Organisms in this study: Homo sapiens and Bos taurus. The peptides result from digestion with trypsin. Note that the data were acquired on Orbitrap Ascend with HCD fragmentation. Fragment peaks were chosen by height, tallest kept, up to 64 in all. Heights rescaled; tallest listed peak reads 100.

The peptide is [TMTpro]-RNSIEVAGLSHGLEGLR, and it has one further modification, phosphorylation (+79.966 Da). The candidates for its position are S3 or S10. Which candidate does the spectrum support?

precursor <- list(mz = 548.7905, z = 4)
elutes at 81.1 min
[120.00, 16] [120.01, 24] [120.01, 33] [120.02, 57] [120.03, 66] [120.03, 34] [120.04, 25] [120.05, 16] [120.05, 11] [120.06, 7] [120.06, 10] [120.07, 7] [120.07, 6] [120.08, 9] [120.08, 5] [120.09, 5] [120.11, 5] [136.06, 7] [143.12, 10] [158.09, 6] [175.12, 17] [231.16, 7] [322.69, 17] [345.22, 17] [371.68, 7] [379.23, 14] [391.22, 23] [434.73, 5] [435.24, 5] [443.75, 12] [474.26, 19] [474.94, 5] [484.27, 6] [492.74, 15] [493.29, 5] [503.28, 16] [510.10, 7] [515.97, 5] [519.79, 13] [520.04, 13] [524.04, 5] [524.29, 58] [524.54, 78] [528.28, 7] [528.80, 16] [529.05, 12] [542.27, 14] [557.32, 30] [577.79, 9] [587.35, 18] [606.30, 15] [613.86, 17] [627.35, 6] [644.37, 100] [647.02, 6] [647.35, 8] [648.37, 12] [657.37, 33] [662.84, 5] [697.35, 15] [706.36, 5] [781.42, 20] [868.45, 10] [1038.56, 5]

The site that agrees with b5²⁺ at 492.74, b6²⁺ at 542.27 and b8²⁺ at 606.30 is S3 and not S10. The modification is on S3: [TMTpro]-RNS[Phospho]IEVAGLSHGLEGLR.

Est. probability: 99%
Fragment ions:
y1-NH3 158.09
y1 175.12
b1²⁺ 231.16
y6²⁺ 322.69
y3 345.22
b3²⁺ 371.68
b4-H3PO4²⁺ 379.23
y7²⁺ 391.22
y8²⁺ 434.73
y8²⁺ isotope 435.24
b5-H3PO4²⁺ 443.75
y4 474.26
y14³⁺ 484.27
b5²⁺ 492.74
b6-H3PO4²⁺ 493.29
y10²⁺ 519.79
precursor-H3PO4⁴⁺ 524.29
precursor-H3PO4⁴⁺ isotope 524.54
b7-H3PO4²⁺ 528.80
b6²⁺ 542.27
b8-H3PO4²⁺ 557.32
b7²⁺ 577.79
y5 587.35
b8²⁺ 606.30
b9-H3PO4²⁺ 613.86
y6-NH3 627.35
y6 644.37
b10-H3PO4²⁺ 657.37
b9²⁺ 662.84
b10-H2O²⁺ 697.35
b10²⁺ 706.36
y7 781.42
y8 868.45
y10 1038.56